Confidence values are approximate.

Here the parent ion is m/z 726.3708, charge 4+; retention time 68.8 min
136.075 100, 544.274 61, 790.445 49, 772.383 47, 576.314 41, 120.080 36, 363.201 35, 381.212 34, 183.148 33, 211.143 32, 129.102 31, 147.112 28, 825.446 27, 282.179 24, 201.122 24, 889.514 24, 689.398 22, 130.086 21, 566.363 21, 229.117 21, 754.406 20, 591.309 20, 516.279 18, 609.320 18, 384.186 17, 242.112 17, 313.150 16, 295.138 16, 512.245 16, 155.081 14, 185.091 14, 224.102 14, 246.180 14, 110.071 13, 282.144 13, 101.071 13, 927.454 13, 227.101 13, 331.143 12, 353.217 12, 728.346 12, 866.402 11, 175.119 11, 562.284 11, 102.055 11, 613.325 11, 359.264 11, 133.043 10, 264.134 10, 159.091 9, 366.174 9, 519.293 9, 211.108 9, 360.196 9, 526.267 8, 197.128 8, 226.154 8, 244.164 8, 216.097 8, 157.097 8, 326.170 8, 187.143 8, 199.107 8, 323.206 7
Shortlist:
1) (+26)-TTPPSVYPLAPGSAAQTNSM(ox)VTLGC(cam)LVK | 25%
2) (+26)-TTPPSVYPLAP(ox)GSAAQTNSMVTLGC(cam)LVK | 10%
The fragments leave the site open.
Annotation (best match):
101.071: imm. Q
129.102: y1-H2O
130.086: y1-NH3
133.043: imm. C(cam)
136.075: imm. Y
147.112: y1
201.122: a2
211.108: b2-H2O
216.097: int. GSA
224.102: int. PGS-H2O
229.117: b2
242.112: int. PGS
246.180: y2
264.134: int. PPS-H2O
282.144: int. PPS
282.179: int. PLA
313.150: int. APGS
326.170: b3
331.143: int. LGC(cam)
359.264: y3
381.212: int. PPSV
384.186: int. PGSAA
512.245: int. PGSAAQ
519.293: y4
544.274: int. PPSVY
576.314: y5
591.309: b6-H2O
609.320: b6
689.398: y6
772.383: b7
790.445: y7
889.514: y8

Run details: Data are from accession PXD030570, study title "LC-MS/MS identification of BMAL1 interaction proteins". The sample is from Homo sapiens. The sample was digested using trypsin. Mass spectrometer Q Exactive, fragmentation HCD.